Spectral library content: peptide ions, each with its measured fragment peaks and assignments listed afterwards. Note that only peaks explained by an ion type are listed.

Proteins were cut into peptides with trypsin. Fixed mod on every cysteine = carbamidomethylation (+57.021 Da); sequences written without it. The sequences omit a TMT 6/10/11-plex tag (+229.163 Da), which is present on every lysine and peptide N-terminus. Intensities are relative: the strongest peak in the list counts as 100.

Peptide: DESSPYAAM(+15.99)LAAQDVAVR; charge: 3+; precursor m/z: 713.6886
picco 143.08: 14 = int AA
picco 158.09: 20 = y1-17
picco 175.12: 64 = y1
picco 200.10: 46 = int AQ
picco 230.17: 31 = tag ion
picco 444.29: 18 = y4
picco 630.29: 33 = b4-18
picco 648.30: 100 = b4
picco 687.38: 33 = y6
picco 692.35: 37 = precursor-64(3+)
picco 758.41: 95 = y7
picco 829.45: 99 = y8
picco 908.41: 40 = b6
picco 942.53: 33 = y9
picco 979.45: 33 = b7
picco 1050.49: 18 = b8
Confidence: 99%